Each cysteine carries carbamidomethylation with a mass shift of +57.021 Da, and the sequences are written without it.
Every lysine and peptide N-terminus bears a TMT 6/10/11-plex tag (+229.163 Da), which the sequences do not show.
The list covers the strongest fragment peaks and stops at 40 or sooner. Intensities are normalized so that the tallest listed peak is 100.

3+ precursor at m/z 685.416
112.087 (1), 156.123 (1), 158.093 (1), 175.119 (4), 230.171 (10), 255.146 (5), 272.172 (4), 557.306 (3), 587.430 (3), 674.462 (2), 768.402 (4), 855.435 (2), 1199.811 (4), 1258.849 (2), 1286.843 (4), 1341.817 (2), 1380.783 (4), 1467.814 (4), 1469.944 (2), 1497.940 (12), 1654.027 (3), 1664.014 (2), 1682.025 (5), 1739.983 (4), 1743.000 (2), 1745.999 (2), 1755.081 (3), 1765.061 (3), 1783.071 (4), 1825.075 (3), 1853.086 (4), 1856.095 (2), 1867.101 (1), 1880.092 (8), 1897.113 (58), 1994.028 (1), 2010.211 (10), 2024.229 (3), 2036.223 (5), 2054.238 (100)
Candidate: KSPAKSPNPSTPR
P(correct): 99%
Mods: only the fixed ones; Chemical formula: C82[13C]12H159N22[15N]3O25; Calculated monoisotopic mass: 2053.2253 Da; Matched intensity: 64%; Source protein: Ribosomal L1 domain-containing protein 1 (RSL1D1, O76021); Position in protein: 391-403; Taxon: Homo sapiens; Observed mass: 2053.226 Da
Matched peaks:
112.087 1 imm R-NH3
156.123 1 none
158.093 1 y1-NH3+
175.119 4 y1+
230.171 10 tag ion
255.146 5 y2-NH3+
272.172 4 y2+
557.306 3 y5+
587.430 3 b1+
674.462 2 b2+
768.402 4 y7+
855.435 2 y8+
1199.811 4 b5+
1258.849 2 a6+
1286.843 4 b6+
1341.817 2 none
1380.783 4 y11+
1467.814 4 y12+
1469.944 2 a8+
1497.940 12 b8+
1654.027 3 a10+
1664.014 2 b10-H2O+
1682.025 5 b10+
1739.983 4 none
1743.000 2 none
1745.999 2 none
1755.081 3 a11+
1765.061 3 b11-H2O+
1783.071 4 b11+
1825.075 3 none
1853.086 4 none
1856.095 2 none
1867.101 1 none
1880.092 8 none
1897.113 58 none
1994.028 1 none
2010.211 10 none
2024.229 3 none
2036.223 5 none
2054.238 100 precursor+

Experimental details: Sample origin: Homo sapiens. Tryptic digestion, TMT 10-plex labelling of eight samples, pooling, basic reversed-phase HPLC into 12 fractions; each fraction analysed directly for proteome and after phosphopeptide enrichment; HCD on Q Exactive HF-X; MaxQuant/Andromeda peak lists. Sample details: strain: iPSC line with NKX2-1 GFP and SFTPC tdTomato reporters; material: iPSC-derived alveolar epithelial type 2 cells; genotype: doxycycline-inducible KRAS G12D in AAVS1; extract: whole proteome; tmt mix: doxycycline vs vehicle. Digestion enzyme: trypsin. Run on Q Exactive HF-X. These are deconvoluted peaks, so an ion of higher charge, the precursor included, can appear at its 1+ m/z.